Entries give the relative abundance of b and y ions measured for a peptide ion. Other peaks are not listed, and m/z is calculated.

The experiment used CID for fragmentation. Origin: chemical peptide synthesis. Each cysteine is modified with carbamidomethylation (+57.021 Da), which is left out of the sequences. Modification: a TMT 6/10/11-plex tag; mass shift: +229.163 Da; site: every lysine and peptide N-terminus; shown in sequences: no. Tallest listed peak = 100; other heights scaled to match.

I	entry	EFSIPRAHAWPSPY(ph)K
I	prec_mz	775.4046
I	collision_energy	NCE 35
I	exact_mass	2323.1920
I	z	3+
m/z;int;assignment
358.683;8.00;y3^2
359.213;10.00;b1
376.276;17.00;y1
450.725;4.00;y5^2
480.279;9.00;b6^2
506.281;5.00;b2
515.798;4.00;b7^2
543.765;3.00;y6^2
579.283;2.00;y7^2
584.327;20.00;b8^2
593.313;11.00;b3
619.305;36.01;y2
647.813;4.00;y8^2
683.331;5.00;y9^2
706.397;23.00;b4
712.885;100.00;b10^2
716.358;52.98;y3
761.382;12.00;y10^2
803.450;16.00;b5
804.928;24.00;b12^2
809.908;22.00;y11^2
853.454;3.00;b13^2
866.450;5.00;y12^2
900.443;42.99;y5
909.966;4.00;y13^2
959.551;3.00;b6
974.969;7.00;b14^2
983.501;14.00;y14^2
1030.588;3.00;b7
1086.522;13.00;y6
1157.559;4.00;y7
1167.647;2.00;b8
1238.684;5.00;b9
1294.618;2.00;y8
1365.655;1.00;y9
1424.764;8.00;b10

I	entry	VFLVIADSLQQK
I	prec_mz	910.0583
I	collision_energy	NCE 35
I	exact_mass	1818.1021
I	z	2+
m/z;int;assignment
329.239;24.00;b1
376.276;17.00;y1
476.307;43.99;b2
504.334;17.00;y2
589.391;79.98;b3
615.866;1.00;y9^2
632.393;21.00;y3
672.408;1.00;y10^2
688.460;100.00;b4
745.477;15.00;y4
801.544;62.99;b5
832.509;99.02;y5
872.581;37.01;b6
947.536;46.00;y6
987.608;64.99;b7
1018.573;85.99;y7
1074.640;13.00;b8
1131.657;89.01;y8
1187.724;3.00;b9
1230.725;48.00;y9
1315.782;9.00;b10
1343.810;21.00;y10
1443.841;8.00;b11
1490.878;33.01;y11

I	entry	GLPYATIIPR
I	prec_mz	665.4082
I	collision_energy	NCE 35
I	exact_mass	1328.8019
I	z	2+
m/z;int;assignment
272.172;9.00;y2
287.192;30.00;b1
385.256;3.00;y3
400.276;43.99;b2
497.328;3.00;b3
498.340;12.00;y4
522.316;3.00;y9^2
599.388;7.00;y5
670.425;3.00;y6
731.429;8.00;b5
832.477;16.00;b6
833.488;9.00;y7
930.541;100.00;y8
945.561;18.99;b7
1043.625;11.00;y9
1058.645;24.00;b8
1155.698;3.00;b9

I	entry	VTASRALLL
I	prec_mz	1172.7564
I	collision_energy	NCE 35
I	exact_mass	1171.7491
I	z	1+
m/z;int;assignment
329.239;2.00;b1
358.270;1.00;y3
430.286;7.00;b2
501.323;11.00;b3
585.408;4.00;y5
588.355;10.00;b4
672.440;13.00;y6
743.477;9.00;y7
744.457;32.01;b5
815.494;12.00;b6
844.525;7.00;y8
928.578;22.00;b7
1041.662;100.00;b8

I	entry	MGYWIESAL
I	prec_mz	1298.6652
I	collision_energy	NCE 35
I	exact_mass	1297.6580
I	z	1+
m/z;int;assignment
418.232;6.00;b2
581.295;30.00;b3
767.375;60.01;b4
880.459;58.01;b5
881.440;2.00;y7
1009.501;100.00;b6
1096.533;66.02;b7
1167.571;62.01;b8

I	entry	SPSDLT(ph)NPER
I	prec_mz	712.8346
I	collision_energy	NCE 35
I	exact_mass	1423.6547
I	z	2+
m/z;int;assignment
317.202;17.00;b1
401.214;40.99;y3
414.255;3.00;b2
501.287;2.00;b3
506.211;2.00;y8^2
515.257;70.02;y4
554.737;1.00;y9^2
616.314;100.00;b4
696.271;9.00;y5
729.398;7.00;b5
809.355;17.00;y6
910.412;1.00;b6
924.382;1.00;y7
1011.414;11.00;y8
1024.455;14.00;b7
1108.467;11.00;y9
1250.550;6.00;b9

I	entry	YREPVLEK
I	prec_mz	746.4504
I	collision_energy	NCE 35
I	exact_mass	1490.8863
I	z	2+
m/z;int;assignment
359.239;2.00;y4^2
376.276;74.02;y1
393.234;10.00;b1
494.295;3.00;b6^2
505.318;31.01;y2
549.335;50.00;b2
550.337;28.00;y7^2
558.816;26.00;b7^2
618.402;28.00;y3
678.377;60.01;b3
717.471;15.00;y4
775.430;4.00;b4
814.524;100.00;y5
874.498;15.00;b5
943.566;35.01;y6
987.582;23.00;b6
1099.667;15.00;y7
1116.625;73.00;b7

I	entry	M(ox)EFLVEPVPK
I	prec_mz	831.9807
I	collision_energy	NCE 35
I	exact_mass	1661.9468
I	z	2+
m/z;int;assignment
376.276;6.00;y1
377.206;3.00;b1
473.328;100.00;y2
506.248;4.00;b2
572.397;3.00;y3
653.317;9.00;b3
669.450;56.98;y4
766.401;20.00;b4
798.492;21.00;y5
865.469;22.00;b5
897.561;16.00;y6
994.512;38.99;b6
1010.645;8.00;y7
1091.564;3.00;b7
1157.713;8.00;y8
1190.633;29.00;b8
1286.756;4.00;y9
1287.686;2.00;b9

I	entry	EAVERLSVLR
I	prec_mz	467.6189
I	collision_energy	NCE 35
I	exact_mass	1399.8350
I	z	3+
m/z;int;assignment
175.119;32.01;y1
288.203;6.00;y2
294.197;2.00;y5^2
359.213;11.00;b1
372.248;60.01;y6^2
387.271;11.00;y3
407.735;35.01;b5^2
430.250;20.00;b2
436.769;4.00;y7^2
474.303;21.00;y4
486.303;4.00;y8^2
507.793;16.00;b7^2
521.822;26.00;y9^2
529.318;34.01;b3
557.327;40.99;b8^2
587.388;30.00;y5
613.869;100.00;b9^2
658.361;31.01;b4
1113.646;2.00;b8

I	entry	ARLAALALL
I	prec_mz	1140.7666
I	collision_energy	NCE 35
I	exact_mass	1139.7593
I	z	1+
m/z;int;assignment
457.308;17.65;b2
570.393;5.88;b3
571.381;3.92;y6
641.430;11.77;b4
684.465;11.77;y7
712.467;21.57;b5
825.551;29.42;b6
840.567;11.77;y8
896.588;68.60;b7
1009.672;100.00;b8

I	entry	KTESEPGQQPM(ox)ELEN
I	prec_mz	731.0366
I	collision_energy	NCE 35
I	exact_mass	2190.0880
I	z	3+
m/z;int;assignment
262.103;3.00;y2
375.187;3.00;y3
409.263;2.00;b3^2
452.779;2.00;b4^2
504.230;3.00;y4
517.300;37.99;b5^2
565.827;3.00;b6^2
587.428;3.00;b1
594.337;2.00;b7^2
651.265;6.00;y5
658.367;54.00;b8^2
688.476;5.00;b2
722.396;100.00;b9^2
748.318;29.00;y6
770.922;1.00;b10^2
817.518;1.00;b3
844.440;15.00;b11^2
876.377;10.00;y7
908.961;35.01;b12^2
965.503;64.01;b13^2
1030.025;25.00;b14^2
1033.593;1.00;b5
1158.510;13.00;y10

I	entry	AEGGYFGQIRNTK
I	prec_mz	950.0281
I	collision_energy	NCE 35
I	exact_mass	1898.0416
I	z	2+
m/z;int;assignment
301.207;7.00;b1
376.276;9.00;y1
430.250;24.00;b2
477.323;8.00;y2
487.271;6.00;b3
523.319;2.00;y7^2
544.293;11.00;b4
591.366;15.00;y3
596.854;2.00;y8^2
654.849;9.00;b10^2
678.385;3.00;y9^2
706.896;6.00;y10^2
707.356;23.00;b5
711.870;6.00;b11^2
735.407;100.00;y11^2
747.467;13.00;y4
762.394;7.00;b12^2
799.928;16.00;y12^2
854.425;16.00;b6
860.552;9.00;y5
911.446;11.00;b7
988.610;4.00;y6
1039.505;18.99;b8
1045.632;20.00;y7
1152.589;13.00;b9
1192.700;22.00;y8
1308.690;16.00;b10
1355.763;6.00;y9
1412.785;8.00;y10
1422.733;4.00;b11
1469.806;43.99;y11
1523.780;7.00;b12
1598.849;16.00;y12

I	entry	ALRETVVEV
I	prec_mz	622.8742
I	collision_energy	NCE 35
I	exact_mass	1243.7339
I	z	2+
m/z;int;assignment
301.207;1.12;b1
350.221;3.37;b4^2
400.745;4.50;b5^2
414.291;3.37;b2
450.279;11.24;b6^2
499.813;38.21;b7^2
564.335;100.00;b8^2
570.393;1.12;b3
800.483;1.12;b5
899.551;6.74;b6
944.541;2.25;y8
998.620;10.11;b7
1127.662;2.25;b8